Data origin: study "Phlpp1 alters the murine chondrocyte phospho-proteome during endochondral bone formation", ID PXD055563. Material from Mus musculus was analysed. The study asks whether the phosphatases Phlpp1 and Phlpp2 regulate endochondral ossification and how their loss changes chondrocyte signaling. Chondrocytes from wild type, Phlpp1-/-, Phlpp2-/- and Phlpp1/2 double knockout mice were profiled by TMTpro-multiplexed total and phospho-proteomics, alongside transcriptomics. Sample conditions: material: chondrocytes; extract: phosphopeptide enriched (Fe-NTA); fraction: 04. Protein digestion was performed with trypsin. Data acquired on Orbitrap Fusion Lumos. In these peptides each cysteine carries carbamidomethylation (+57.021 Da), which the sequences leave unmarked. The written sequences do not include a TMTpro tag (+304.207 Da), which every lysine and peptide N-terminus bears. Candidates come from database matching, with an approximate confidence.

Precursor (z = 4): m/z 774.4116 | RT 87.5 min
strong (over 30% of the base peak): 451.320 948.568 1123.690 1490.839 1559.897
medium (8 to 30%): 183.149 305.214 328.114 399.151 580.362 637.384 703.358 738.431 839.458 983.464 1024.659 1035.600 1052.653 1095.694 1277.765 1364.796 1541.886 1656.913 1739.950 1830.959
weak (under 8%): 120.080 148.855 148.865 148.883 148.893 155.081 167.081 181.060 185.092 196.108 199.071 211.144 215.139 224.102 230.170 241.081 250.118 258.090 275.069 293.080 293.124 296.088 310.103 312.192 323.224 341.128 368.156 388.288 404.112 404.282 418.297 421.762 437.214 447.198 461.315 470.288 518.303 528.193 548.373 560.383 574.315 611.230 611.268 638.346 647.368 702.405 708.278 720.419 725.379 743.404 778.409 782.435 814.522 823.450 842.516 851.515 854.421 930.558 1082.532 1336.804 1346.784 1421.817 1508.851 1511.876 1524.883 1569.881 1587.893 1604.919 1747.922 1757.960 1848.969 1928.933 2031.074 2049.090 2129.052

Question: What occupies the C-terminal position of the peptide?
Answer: Lysine [K].

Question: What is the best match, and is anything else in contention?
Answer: RVPGQPLAPGSGS[Phospho]PCTLSPLTGEK - 90% or RVPGQPLAPGSGSPCT[Phospho]LSPLTGEK - 5%
Too few site-determining ions to place the modification firmly.

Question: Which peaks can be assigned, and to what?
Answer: 451.320 -> y1, 580.362 -> y2, 637.384 -> y3, 738.431 -> y4, 851.515 -> y5, 948.568 -> y6, 1035.600 -> y7, 518.303 -> y7++, 461.315 -> b1, 560.383 -> b2, 842.516 -> b5, 421.762 -> b5++, 470.288 -> b6++, 1052.653 -> b7, 1123.690 -> b8, 1277.765 -> b10, 1364.796 -> b11, 1421.817 -> b12, 720.419 -> y4-H2O, 930.558 -> y6-H2O, 1346.784 -> b11-H2O, 702.405 -> b12-H2O++, 1490.839 -> b13-H3PO4, 1587.893 -> b14-H3PO4, 1747.922 -> b15-H3PO4, 1848.969 -> b16-H3PO4, 1928.933 -> b16-H2O, 2049.090 -> b18-H3PO4, 2129.052 -> b18-H2O, 814.522 -> a5, 1024.659 -> a7, 1095.694 -> a8, 1336.804 -> a11, 155.081 -> PG internal, 167.081 -> SP-H2O internal, 183.149 -> PL-CO internal, 185.092 -> SP internal, 211.144 -> PL internal, 215.139 -> TL internal, 258.090 -> PC internal, 312.192 -> PLT internal, 305.214 -> intact tag

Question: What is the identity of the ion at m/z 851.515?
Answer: The identity of the m/z 851.515 peak is y5: the last 5 residues (LTGEK), charge 1+.

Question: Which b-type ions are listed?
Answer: b1, b2, b5, b6, b7, b8, b10, b11 and b12.

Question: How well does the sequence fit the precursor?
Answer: Theoretical m/z 774.4118; mass error -0.2 ppm.

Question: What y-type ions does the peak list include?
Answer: y1, y2, y3, y4, y5, y6 and y7.